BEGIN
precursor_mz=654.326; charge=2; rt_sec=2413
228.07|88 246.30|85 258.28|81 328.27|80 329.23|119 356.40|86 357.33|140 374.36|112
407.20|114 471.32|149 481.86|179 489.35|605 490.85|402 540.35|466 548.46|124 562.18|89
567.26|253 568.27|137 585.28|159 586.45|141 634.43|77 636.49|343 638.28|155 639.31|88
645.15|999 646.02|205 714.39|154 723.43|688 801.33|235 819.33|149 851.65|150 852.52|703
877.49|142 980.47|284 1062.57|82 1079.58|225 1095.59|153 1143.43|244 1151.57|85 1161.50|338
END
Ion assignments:
y2 +VK 246.30
y3 +Q 374.36
y4 +D 489.35
y6 +AY 723.43
y7 +E 852.52
y8 +Q 980.47
y8 2+ 490.85
y9 +V 1079.58
y9 2+ 540.35
b3 +EVV 328.27
b5 +QE 585.28
b7 +AY 819.33
b9 +DQ 1062.57
b10 +V 1161.50
y2-H2O 228.07
y3-H2O 356.40
y3-NH3 357.33
y4-H2O 471.32
y5-H2O 634.43
y8-H2O 2+ 481.86
b5-H2O 567.26
b6-H2O 638.28
b7-H2O 801.33
b10-H2O 1143.43
parent-H2O 2+ 645.15
Best candidate: EVVQEAYDQVK [99%]
Chemical formula: C57H90N14O21 | Cleavages seen: 8 of 10 | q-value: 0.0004 | Measured neutral mass: 1306.637 Da | Order not shown by the fragments: E1-V2, A6-Y7

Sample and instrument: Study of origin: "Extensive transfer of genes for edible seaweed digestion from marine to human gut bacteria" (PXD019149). organism=Bacteroides thetaiotaomicron. Cells harvested in mid-exponential phase; soluble proteome by sonication, then SDS-PAGE with 10 gel slices and trypsin digestion; nano-UPLC C18 reversed-phase on LTQ-Orbitrap. Recorded for this sample: strain: 3731. Digestion of the proteins employed trypsin. Fragment spectra were generated by CID and measured on LTQ Orbitrap Classic. Fragment masses are of low resolution, good to about 0.5 m/z.